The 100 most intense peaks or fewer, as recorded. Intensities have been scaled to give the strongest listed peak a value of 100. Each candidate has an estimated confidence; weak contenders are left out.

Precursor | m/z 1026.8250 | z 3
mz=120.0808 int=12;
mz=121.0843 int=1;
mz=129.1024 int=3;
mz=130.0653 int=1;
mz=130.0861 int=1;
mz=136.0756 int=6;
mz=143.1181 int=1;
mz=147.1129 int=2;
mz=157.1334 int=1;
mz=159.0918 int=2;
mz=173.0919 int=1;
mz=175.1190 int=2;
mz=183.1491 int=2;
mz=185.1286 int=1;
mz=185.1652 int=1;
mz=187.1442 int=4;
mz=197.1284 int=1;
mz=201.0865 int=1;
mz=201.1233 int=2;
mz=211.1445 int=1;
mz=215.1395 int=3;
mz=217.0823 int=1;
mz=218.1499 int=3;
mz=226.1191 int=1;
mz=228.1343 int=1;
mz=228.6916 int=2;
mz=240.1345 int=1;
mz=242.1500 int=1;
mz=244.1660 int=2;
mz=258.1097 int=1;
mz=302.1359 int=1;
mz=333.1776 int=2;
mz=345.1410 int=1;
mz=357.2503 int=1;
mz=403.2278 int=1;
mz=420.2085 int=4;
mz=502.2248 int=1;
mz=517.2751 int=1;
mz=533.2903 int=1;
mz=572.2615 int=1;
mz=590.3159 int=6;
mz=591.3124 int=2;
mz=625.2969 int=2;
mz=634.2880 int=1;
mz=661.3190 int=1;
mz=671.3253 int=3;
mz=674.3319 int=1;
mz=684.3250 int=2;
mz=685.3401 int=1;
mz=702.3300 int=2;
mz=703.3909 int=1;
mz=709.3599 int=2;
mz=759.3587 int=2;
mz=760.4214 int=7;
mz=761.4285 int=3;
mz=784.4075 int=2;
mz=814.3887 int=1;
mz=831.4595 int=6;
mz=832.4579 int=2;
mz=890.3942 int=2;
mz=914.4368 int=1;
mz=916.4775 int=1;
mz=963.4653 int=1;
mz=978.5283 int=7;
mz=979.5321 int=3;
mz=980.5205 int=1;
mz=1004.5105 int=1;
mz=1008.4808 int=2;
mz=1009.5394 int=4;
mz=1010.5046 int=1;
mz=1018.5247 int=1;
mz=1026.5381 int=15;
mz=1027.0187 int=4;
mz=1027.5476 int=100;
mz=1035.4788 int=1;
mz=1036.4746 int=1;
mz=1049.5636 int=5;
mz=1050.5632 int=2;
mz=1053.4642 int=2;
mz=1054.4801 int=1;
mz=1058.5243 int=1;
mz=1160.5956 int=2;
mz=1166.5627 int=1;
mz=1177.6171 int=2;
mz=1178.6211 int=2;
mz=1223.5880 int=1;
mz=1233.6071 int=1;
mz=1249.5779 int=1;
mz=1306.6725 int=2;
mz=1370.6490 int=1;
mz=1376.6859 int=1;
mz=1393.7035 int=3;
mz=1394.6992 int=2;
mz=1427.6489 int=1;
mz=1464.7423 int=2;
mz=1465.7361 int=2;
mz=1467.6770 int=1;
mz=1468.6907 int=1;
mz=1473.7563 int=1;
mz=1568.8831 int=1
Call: TLSDEGVGMYLTAEFASEQAFAGLGLSDAK
Confidence: confident
Modified residues: none; Molecular formula: C135H208N32O48S; Mass error: -0.3 ppm; Neutral mass: 3077.453 Da; Stretches of unproven order: T1-L2, S3-V7, T12-E14
Labelled peaks:
ion	m/z
y1+	147.1129
y2+	218.1499
y3+	333.1776
y4+	420.2085
y5+	533.2903
y6+	590.3159
y7+	703.3909
y8+	760.4214
y9+	831.4595
y10+	978.5283
y11+	1049.5636
y12+	1177.6171
y13+	1306.6725
y14+	1393.7035
y15+	1464.7423
b2+	215.1395
b7+	702.3300
b8+	759.3587
b9+	890.3942
b10+	1053.4642
b11+	1166.5627
b14+	1467.6770
y1-H2O+	129.1024
y1-NH3+	130.0861
y2-NH3+	201.1233
y12-NH3+	1160.5956
y14-NH3+	1376.6859
y20-H2O++	1004.5105
b2-H2O+	197.1284
b7-H2O+	684.3250
b12-H2O+	1249.5779
a2+	187.1442
int(TA)	173.0919
int(AE)	201.0865
int(SE)	217.0823
int(GLG)	228.1343
int(AGL)	242.1500
int(EQ)	258.1097
int(TAE)	302.1359
int(SEQ)	345.1410
immonium F	120.0808
immonium Y	136.0756
immonium F isotope	121.0843
y8+ isotope	761.4285
y9+ isotope	832.4579
y10+ isotope	979.5321
y11+ isotope	1050.5632
y12+ isotope	1178.6211
y14+ isotope	1394.6992
y15+ isotope	1465.7361
b14+ isotope	1468.6907

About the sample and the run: Digestion protease: trypsin. Acquisition: HCD on Q Exactive HF.